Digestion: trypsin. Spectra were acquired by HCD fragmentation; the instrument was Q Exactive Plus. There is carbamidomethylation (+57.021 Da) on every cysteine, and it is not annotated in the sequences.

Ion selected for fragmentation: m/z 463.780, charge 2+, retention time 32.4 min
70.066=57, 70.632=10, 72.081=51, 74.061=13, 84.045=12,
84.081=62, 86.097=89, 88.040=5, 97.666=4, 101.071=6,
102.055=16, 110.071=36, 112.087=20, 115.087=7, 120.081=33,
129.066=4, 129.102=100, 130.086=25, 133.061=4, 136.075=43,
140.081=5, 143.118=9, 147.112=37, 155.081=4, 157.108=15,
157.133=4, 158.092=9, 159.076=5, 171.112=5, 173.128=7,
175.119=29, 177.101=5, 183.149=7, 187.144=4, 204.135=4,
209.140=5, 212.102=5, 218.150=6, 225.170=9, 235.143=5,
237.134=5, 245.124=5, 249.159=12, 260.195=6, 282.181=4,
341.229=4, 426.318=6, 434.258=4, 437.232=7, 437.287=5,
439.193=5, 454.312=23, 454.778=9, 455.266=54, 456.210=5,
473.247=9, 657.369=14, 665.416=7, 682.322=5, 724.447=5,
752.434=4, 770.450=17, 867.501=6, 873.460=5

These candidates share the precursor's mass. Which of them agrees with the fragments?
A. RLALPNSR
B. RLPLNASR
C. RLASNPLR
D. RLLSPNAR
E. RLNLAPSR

The answer is RLALPNSR, option A.

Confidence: almost certain, 99%
Fragment ions: 70.066 = Imm-P; 86.097 = Imm-L/I; 112.087 = Imm-R-NH3; 157.108 = y1-H2O; 158.092 = y1-NH3; 175.119 = y1; 245.124 = y2-NH3; 282.181 = int(ALP); 341.229 = b3; 426.318 = a4; 437.287 = b4-NH3; 454.312 = b4; 454.778 = precursor-H2O^2; 455.266 = precursor-NH3^2; 473.247 = y4; 657.369 = y6; 665.416 = b6; 724.447 = a7; 752.434 = b7; 770.450 = y7